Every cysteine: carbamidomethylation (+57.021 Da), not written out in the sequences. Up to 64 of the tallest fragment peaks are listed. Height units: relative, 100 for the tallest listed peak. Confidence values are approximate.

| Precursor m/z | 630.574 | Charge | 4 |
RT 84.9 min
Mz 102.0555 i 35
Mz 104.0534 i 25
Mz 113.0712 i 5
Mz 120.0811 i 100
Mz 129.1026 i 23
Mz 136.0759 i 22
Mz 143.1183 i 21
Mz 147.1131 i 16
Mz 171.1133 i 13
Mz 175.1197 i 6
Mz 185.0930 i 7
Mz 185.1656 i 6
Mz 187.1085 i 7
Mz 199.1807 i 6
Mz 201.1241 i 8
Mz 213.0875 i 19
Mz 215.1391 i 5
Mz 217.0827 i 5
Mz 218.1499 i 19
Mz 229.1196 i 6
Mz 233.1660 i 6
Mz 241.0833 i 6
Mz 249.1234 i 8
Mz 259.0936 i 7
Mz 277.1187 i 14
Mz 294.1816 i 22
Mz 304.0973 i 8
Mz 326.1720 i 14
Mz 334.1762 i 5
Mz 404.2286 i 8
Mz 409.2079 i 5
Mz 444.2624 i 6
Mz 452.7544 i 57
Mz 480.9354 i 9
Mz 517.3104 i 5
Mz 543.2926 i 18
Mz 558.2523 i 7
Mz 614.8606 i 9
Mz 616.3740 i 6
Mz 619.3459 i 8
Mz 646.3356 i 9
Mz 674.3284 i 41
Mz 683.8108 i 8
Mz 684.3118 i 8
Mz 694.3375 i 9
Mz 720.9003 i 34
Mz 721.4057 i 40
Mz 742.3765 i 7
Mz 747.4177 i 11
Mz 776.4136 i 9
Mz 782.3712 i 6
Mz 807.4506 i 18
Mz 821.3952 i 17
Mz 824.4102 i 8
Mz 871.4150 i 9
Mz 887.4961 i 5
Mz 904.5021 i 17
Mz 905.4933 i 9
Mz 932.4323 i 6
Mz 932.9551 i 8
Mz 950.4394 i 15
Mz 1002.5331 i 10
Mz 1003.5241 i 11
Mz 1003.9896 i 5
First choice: ERVSAMFEEPDLIDGEKLLEAK (confidence 90%)
Calculated monoisotopic mass: 2518.2625 Da
Backbone bonds with an ion: 9 of 21
Precursor neutral mass: 2518.267 Da
Ion assignments:
- y1 +K, 147.1131
- y2 +A, 218.1499
- y8++, 444.2624
- y11++ +LID, 614.8606
- y13++ +PD, 720.9003
- y13+++, 480.9354
- b5, 543.2926
- b6 +M, 674.3284
- b7 +F, 821.3952
- b8 +E, 950.4394
- y1-H2O, 129.1026
- y2-NH3, 201.1241
- y14-H2O++, 776.4136
- b8-H2O, 932.4323
- a1, 102.0555
- a6, 646.3356
- int PD-CO, 185.0930
- int VS, 187.1085
- int PD, 213.0875
- int DL, 229.1196
- int EE-H2O, 241.0833
- int FE-CO, 249.1234
- int EE, 259.0936
- int FE, 277.1187
- int PDL, 326.1720
- imm M, 104.0534
- imm F, 120.0811
- y13++ isotope, 721.4057

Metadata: The material is from Marchantia polymorpha. The digestion used trypsin. MS/MS on Q Exactive, fragmentation by HCD.